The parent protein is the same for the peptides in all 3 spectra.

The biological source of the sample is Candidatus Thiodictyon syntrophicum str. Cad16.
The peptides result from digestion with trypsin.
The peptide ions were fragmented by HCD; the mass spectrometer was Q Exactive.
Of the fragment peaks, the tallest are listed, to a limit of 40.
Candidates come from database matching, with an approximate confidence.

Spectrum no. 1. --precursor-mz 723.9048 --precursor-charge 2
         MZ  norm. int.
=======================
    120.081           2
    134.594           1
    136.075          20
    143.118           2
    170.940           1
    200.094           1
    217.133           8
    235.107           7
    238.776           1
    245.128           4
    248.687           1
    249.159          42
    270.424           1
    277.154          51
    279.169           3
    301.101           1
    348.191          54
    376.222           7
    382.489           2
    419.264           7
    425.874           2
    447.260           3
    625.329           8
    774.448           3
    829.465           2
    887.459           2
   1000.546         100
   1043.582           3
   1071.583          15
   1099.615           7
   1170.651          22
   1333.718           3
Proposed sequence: LYAVPERLEPFL
Confidence: secure, 99%
Interpreted peaks:
- 279.169: y2
- 376.222: y3
- 774.448: y6
- 1000.546: y8
- 1099.615: y9
- 1170.651: y10
- 1333.718: y11
- 277.154: b2
- 348.191: b3
- 447.260: b4
- 829.465: b7
- 1071.583: b9
- 249.159: a2
- 419.264: a4
- 1043.582: a9
- 217.133: internal-PF-CO
- 235.107: internal-YA
- 245.128: internal-PF
- 625.329: internal-PERLE
- 120.081: imm. F
- 136.075: imm. Y

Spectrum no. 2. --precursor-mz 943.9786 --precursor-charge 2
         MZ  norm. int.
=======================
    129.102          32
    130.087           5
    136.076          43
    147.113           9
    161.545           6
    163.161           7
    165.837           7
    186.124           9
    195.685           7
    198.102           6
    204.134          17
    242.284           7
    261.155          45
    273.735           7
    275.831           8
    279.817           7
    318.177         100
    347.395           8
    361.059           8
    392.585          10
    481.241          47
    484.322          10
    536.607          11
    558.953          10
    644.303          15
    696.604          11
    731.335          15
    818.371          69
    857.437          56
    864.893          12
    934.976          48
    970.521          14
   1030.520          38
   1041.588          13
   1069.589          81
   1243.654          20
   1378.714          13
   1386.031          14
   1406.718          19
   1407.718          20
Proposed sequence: ITLREEDLVSSYYGGGK
Confidence: secure, 99%
Interpreted peaks:
- 147.113: y1
- 204.134: y2
- 261.155: y3
- 318.177: y4
- 481.241: y5
- 644.303: y6
- 731.335: y7
- 818.371: y8
- 1030.520: y10
- 484.322: b4
- 857.437: b7
- 970.521: b8
- 1069.589: b9
- 1243.654: b11
- 1406.718: b12
- 129.102: y1-H2O
- 130.087: y1-NH3
- 186.124: y2-H2O
- 1041.588: a9
- 1378.714: a12
- 934.976: precursor-H2O++
- 136.076: imm. Y
- 1407.718: b12 13C

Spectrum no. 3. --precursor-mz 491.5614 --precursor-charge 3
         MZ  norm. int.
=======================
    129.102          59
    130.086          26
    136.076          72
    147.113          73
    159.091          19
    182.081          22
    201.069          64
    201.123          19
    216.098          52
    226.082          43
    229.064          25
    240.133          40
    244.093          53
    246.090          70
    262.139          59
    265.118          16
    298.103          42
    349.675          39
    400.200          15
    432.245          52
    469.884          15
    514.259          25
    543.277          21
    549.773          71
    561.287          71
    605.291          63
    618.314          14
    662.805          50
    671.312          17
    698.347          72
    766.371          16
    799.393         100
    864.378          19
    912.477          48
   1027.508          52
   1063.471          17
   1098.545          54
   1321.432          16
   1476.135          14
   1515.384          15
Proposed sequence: MNEADLTHEGLDK
Confidence: secure, 99%
Interpreted peaks:
- 147.113: y1
- 262.139: y2
- 432.245: y4
- 561.287: y5
- 698.347: y6
- 349.675: y6++
- 799.393: y7
- 400.200: y7++
- 912.477: y8
- 1027.508: y9
- 514.259: y9++
- 1098.545: y10
- 549.773: y10++
- 671.312: y12++
- 246.090: b2
- 129.102: y1-H2O
- 130.086: y1-NH3
- 543.277: y5-H2O
- 605.291: y11-H2O++
- 662.805: y12-NH3++
- 229.064: b2-NH3
- 216.098: internal-NE-CO
- 226.082: internal-NE-H2O
- 244.093: internal-NE

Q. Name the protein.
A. Photosynthetic reaction center subunit H (THSYN_31405, A0A2K8UJT6).

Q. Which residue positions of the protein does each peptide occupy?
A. MNEADLTHEGLDK (116-128), ITLREEDLVSSYYGGGK (226-242), LYAVPERLEPFL (243-254).

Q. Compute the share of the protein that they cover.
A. 42 of the 254 residues, or 17%.